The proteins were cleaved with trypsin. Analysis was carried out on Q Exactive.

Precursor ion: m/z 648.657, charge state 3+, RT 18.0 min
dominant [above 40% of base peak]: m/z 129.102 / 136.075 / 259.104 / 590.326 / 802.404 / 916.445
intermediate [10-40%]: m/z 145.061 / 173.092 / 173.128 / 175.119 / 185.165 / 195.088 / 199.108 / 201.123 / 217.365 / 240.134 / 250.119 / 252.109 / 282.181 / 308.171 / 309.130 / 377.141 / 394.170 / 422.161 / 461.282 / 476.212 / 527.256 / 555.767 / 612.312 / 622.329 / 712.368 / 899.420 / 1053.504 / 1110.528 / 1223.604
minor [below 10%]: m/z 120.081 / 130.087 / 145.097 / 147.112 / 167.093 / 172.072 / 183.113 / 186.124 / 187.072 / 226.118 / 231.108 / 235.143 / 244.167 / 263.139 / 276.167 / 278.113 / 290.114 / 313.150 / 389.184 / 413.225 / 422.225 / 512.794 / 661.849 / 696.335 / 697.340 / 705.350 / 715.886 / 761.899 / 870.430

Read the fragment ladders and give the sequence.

The precursor is at m/z 648.657, its charge is 3+, and its neutral mass is 1942.949 Da.

y series read C-terminus first; origin at water plus a proton (19.018):
y1 175.119: +156.101 = R
y2 276.167: +101.048 = T
y4 461.282: +185.115 = perhaps G + K (order unknown)
y5 590.326: +129.044 = E
y6 705.350: +115.024 = D
y7 802.404: +97.054 = P
y8 916.445: +114.041 = N
y9 1053.504: +137.059 = H
y10 1110.528: +57.024 = G
y11 1223.604: +113.076 = L/I
The last y ion falls 720.35 short of MH+, which corresponds to a gap that this step does not resolve

b ions, from the N-terminus, starting at a proton (1.007):
b2 145.061: +144.054 = perhaps G + S (order unknown)
b3 259.104: +114.043 = N
b4 422.161: +163.057 = Y

From b 422.161, y 1223.604 and the neutral mass: 299.20 = a gap that this step does not resolve

Putting the steps together: [gap 144.054]NY[gap 299.20]LGHNPDE[gap 185.115]TR. This is not a full sequence. L = Leu or Ile.

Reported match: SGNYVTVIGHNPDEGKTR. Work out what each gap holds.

Gap 144.054 -> SG (144.053)
Gap 299.20 -> VTV (299.185)
Gap 185.115 -> GK (185.116)
Total: 1942.950 Da calculated, 1942.949 Da from the precursor.

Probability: 0.99
Peak assignments: immonium Y = 136.075, b2 = 145.061, internal GH-28 = 167.093, internal GN = 172.072, internal VT-28 = 173.128, y1 = 175.119, internal VT-18 = 183.113, internal GK = 186.124, internal EG = 187.072, internal GH = 195.088, internal VT = 201.123, a3 = 231.108, internal YV-28 = 235.143, internal NY-28 = 250.119, internal HN = 252.109, b3 = 259.104, internal YV = 263.139, y2 = 276.167, internal NY = 278.113, internal IGH = 308.171, internal GHN = 309.130, a4 = 394.170, b4 = 422.161, y4 = 461.282, y9^2+ = 527.256, y10^2+ = 555.767, y5 = 590.326, y11^2+ = 612.312, y12^2+ = 661.849, y6 = 705.350, y13^2+ = 712.368, y14^2+ = 761.899, y7 = 802.404, y8-17 = 899.420, y8 = 916.445, y9 = 1053.504, y10 = 1110.528, y11 = 1223.604